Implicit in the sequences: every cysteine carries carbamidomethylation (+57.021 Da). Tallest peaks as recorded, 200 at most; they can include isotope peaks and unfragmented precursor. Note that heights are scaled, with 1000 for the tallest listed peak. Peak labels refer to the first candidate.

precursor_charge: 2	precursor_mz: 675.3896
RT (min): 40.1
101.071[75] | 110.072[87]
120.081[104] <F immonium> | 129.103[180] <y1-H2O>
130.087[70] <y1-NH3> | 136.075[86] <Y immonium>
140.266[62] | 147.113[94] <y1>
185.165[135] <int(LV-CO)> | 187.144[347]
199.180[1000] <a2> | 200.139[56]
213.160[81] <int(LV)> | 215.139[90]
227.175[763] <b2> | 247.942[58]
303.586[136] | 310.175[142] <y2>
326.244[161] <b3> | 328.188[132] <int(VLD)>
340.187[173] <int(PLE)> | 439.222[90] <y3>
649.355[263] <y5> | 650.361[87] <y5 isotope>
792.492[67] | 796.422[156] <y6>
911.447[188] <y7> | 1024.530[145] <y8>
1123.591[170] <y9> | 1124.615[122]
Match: ILVLDFPLEYK - 99%
Modifications: none | Formula: C67H104N12O17 | Share of listed intensity explained: 79% | Cleavages seen: 8 of 10 | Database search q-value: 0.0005 | Protein match: T-complex protein 1 subunit gamma (H312_01014, A0A059F3Q1) | Protein positions: 232-242 | Taxon: Anncaliia algerae | Neutral mass: 1348.765 Da

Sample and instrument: The sample material stems from Anncaliia algerae. Recorded for this sample: material: purified polar tubes from germinated spores; extract: sequential extract: 2.5% SDS, then 2.5% SDS with 100 mM DTT. Digestion of the proteins employed trypsin. Spectra were recorded on Q Exactive HF using HCD fragmentation.